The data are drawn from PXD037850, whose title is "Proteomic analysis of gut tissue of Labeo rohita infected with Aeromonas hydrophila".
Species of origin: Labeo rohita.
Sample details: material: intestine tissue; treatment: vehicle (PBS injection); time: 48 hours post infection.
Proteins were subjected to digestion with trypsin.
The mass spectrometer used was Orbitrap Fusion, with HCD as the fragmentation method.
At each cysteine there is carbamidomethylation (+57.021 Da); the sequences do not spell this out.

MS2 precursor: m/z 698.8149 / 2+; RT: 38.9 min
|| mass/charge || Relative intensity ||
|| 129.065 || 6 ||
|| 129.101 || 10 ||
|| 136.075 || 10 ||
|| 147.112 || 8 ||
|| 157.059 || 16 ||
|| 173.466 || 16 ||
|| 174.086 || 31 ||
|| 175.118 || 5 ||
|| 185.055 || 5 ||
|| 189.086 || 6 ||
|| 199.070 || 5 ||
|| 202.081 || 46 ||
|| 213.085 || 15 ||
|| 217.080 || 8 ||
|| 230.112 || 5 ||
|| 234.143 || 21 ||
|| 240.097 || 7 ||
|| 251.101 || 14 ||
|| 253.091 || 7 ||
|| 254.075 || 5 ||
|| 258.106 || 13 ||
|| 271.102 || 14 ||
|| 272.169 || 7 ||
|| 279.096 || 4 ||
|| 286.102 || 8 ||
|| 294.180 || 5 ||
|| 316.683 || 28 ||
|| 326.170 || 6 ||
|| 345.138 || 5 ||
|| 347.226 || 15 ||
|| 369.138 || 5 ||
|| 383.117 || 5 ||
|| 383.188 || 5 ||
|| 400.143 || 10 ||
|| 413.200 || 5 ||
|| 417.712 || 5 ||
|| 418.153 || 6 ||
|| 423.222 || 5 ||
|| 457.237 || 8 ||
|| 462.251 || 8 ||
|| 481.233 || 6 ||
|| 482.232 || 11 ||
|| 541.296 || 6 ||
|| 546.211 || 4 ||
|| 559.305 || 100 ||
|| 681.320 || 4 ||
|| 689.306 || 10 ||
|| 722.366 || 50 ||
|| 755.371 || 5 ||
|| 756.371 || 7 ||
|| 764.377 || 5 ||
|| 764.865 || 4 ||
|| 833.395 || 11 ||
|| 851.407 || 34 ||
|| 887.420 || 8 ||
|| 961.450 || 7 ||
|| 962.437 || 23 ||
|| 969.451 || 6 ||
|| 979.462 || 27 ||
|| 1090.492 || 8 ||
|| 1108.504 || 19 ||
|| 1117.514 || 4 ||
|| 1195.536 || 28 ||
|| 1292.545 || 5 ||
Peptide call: NSSEQEYPDLSK (99%)
Matched intensity: 72%; Bonds covered: 10 of 11
Ion assignments: 559.31 = y5, 722.37 = y6, 202.08 = b2, 851.41 = y7, 174.09 = a2, 1195.54 = y10, 979.46 = y8, 962.44 = y8-NH3, 234.14 = y2, 1108.50 = y9, 347.23 = y3, 213.09 = internal PD, 271.10 = b3-H2O, 258.11 = internal EQ, 833.40 = y7-H2O, 400.14 = b4-H2O, 136.08 = imm Y, 129.10 = y1-H2O, 147.11 = y1, 217.08 = internal SE, 1090.49 = y9-H2O, 462.25 = y4, 961.45 = y8-H2O, 240.10 = internal EQ-H2O, 541.30 = y5-H2O, 326.17 = internal PDL, 418.15 = b4, 189.09 = internal SE-CO, 481.23 = y8-H2O 2+, 413.20 = internal PDLS, 185.06 = b2-NH3, 230.11 = internal EQ-CO, 345.14 = internal SEQ, 199.07 = internal SE-H2O, 546.21 = b5